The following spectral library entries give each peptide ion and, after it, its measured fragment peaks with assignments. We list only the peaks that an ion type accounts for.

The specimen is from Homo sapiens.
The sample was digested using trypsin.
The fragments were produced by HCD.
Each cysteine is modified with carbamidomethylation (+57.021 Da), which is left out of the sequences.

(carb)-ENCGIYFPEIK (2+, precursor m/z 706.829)
mz = 129.102 relInt = 149 id = y1-H2O
mz = 130.086 relInt = 66 id = y1-NH3
mz = 133.043 relInt = 67 id = C(cam) immonium
mz = 136.076 relInt = 136 id = Y immonium
mz = 145.061 relInt = 86 id = a1
mz = 147.113 relInt = 158 id = y1
mz = 173.056 relInt = 220 id = b1
mz = 227.103 relInt = 313 id = PE internal
mz = 260.197 relInt = 316 id = y2
mz = 275.081 relInt = 119 id = NC internal
mz = 283.144 relInt = 60 id = YF-CO internal
mz = 287.099 relInt = 111 id = b2
mz = 311.138 relInt = 65 id = YF internal
mz = 331.144 relInt = 74 id = CGI internal
mz = 332.103 relInt = 105 id = NCG internal
mz = 334.176 relInt = 61 id = GIY internal
mz = 340.186 relInt = 192 id = PEI internal
mz = 374.171 relInt = 116 id = FPE internal
mz = 447.129 relInt = 67 id = b3
mz = 486.292 relInt = 999 id = y4
mz = 487.125 relInt = 59 id = b4-NH3
mz = 504.150 relInt = 106 id = b4
mz = 617.236 relInt = 81 id = b5
mz = 633.359 relInt = 265 id = y5
mz = 796.424 relInt = 412 id = y6
mz = 909.509 relInt = 87 id = y7
mz = 966.530 relInt = 165 id = y8
mz = 1126.560 relInt = 64 id = y9
Confidence: secure, 99%